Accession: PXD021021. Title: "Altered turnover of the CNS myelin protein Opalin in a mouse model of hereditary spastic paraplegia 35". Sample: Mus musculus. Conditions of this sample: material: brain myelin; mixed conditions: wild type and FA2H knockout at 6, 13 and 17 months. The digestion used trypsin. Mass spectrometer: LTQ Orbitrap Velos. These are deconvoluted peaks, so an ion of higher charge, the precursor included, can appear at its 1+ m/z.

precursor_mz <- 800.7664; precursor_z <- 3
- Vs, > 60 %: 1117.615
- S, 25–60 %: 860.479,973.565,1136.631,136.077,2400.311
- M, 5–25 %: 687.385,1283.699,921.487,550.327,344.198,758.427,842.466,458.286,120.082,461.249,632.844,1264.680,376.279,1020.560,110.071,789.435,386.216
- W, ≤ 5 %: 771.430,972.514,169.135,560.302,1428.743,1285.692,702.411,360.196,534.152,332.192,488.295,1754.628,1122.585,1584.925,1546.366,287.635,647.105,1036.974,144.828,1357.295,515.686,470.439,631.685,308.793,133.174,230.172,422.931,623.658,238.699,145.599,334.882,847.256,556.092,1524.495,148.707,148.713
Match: (tmt)-DIPFSAIYFPVYAHC(pam)K(tmt)
Conf.: confident, 99%
Runners-up: -
Calculated monoisotopic mass: 2399.2754 Da; Precursor error: +0.8 ppm; Bonds covered: 13 of 15; Order not shown by the fragments: D1-I2, P3-F4
Interpreted peaks: 110.071 [imm. H], 120.082 [imm. F], 136.077 [imm. Y], 230.172 [intact tag], 344.198 [y3++], 360.196 [PVY internal], 376.279 [y1+], 458.286 [b2+], 461.249 [y5++], 550.327 [y2+], 632.844 [y8++], 687.385 [y3+], 702.411 [b4+], 758.427 [y4+], 771.430 [b5-H2O+], 789.435 [b5+], 842.466 [b6-H2O+], 860.479 [b6+], 921.487 [y5+], 973.565 [b7+], 1020.560 [y6+], 1117.615 [y7+], 1136.631 [b8+], 1264.680 [y8+], 1283.699 [b9+], 2400.311 [precursor+]